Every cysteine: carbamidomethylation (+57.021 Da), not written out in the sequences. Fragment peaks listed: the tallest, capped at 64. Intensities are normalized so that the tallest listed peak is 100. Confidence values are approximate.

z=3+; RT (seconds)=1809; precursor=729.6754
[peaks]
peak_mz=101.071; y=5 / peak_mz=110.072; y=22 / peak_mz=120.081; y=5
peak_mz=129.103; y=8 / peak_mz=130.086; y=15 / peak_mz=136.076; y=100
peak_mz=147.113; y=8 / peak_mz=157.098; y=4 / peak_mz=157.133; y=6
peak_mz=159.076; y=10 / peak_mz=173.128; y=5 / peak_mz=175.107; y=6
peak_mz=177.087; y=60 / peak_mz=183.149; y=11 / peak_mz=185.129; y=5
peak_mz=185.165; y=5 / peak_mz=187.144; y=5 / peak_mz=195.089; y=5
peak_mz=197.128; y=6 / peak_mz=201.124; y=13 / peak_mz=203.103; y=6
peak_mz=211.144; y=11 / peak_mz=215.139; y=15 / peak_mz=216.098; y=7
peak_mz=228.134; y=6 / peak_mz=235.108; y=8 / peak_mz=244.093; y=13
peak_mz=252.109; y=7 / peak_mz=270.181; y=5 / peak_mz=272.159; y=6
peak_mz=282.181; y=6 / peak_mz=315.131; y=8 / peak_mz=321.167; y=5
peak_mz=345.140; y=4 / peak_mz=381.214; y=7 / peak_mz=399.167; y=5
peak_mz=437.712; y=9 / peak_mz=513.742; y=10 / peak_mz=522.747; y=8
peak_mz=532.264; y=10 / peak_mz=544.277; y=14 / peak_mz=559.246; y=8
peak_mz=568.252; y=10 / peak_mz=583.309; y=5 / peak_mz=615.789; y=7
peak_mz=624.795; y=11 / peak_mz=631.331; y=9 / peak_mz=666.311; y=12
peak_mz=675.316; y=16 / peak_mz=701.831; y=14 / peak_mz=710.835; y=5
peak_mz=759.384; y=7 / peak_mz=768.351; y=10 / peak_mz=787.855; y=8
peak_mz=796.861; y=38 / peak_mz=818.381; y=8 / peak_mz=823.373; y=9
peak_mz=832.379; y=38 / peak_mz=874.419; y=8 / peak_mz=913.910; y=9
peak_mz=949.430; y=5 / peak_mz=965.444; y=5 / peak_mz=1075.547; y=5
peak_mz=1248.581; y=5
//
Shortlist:
- GHSHIVQDCTLTADGAYALSA, probability 99%
Calculated monoisotopic mass: 2186.0062 Da
Precursor error: -0.9 ppm
Intensity explained: 77%
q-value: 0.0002
Protein: Small ribosomal subunit protein RACK1 (ASC1, P38011)
Residues: 63-83
Species: Saccharomyces cerevisiae
Observed mass: 2186.004 Da
Peptide ends: one end was not made by the enzyme
Residues the ladder does not order: G1-H2, S3-I5, C9-T10, S20-A21
Explained peaks: 101.071 is imm Q, 110.072 is imm H, 136.076 is imm Y, 157.133 is int AL-CO, 159.076 is y(2)-H2O, 173.128 is int LS-CO, 177.087 is y(2), 185.129 is int AL, 187.144 is int TL-CO, 195.089 is b(2), 197.128 is int TL-H2O, 201.124 is int LS, 215.139 is int TL, 216.098 is int QD-CO, 228.134 is int VQ, 235.108 is int AY, 244.093 is int QD, 272.159 is y(3)-H2O, 315.131 is int ADGA, 345.140 is int TADG, 437.712 is b(8)^2+, 532.264 is b(5), 559.246 is b(10)-H2O^2+, 568.252 is b(10)^2+, 615.789 is b(11)-H2O^2+, 624.795 is b(11)^2+, 631.331 is b(6), 666.311 is b(12)-H2O^2+, 675.316 is b(12)^2+, 701.831 is b(13)-H2O^2+, 710.835 is b(13)^2+, 759.384 is b(7), 768.351 is b(14)^2+, 787.855 is b(15)-H2O^2+, 796.861 is b(15)^2+, 823.373 is b(16)-H2O^2+, 832.379 is b(16)^2+, 874.419 is b(8), 913.910 is b(17)^2+, 949.430 is b(18)^2+, 1248.581 is b(11)

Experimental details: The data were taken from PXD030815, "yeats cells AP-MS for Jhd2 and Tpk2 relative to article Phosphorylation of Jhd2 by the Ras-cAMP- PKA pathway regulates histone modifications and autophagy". Sample origin: Saccharomyces cerevisiae. Yeast grown in YPD to OD600 1.0; bead-beater lysis; anti-FLAG or IgG bead pull-down of tagged bait; on-bead reduction, alkylation, trypsin digestion; C18 desalting; nanoLC (PepMap C18, 70 min gradient) on Q Exactive HF, DDA; Proteome Discoverer search with phosphosites. Recorded for this sample: material: affinity-purified protein complexes from cell lysate; medium: YPD rich medium; time: grown to OD600 1.0; extract: anti-FLAG or IgG bead affinity purification, on-bead trypsin digest. Digestion was done with trypsin. Tandem mass spectra were obtained on Q Exactive HF by means of HCD fragmentation.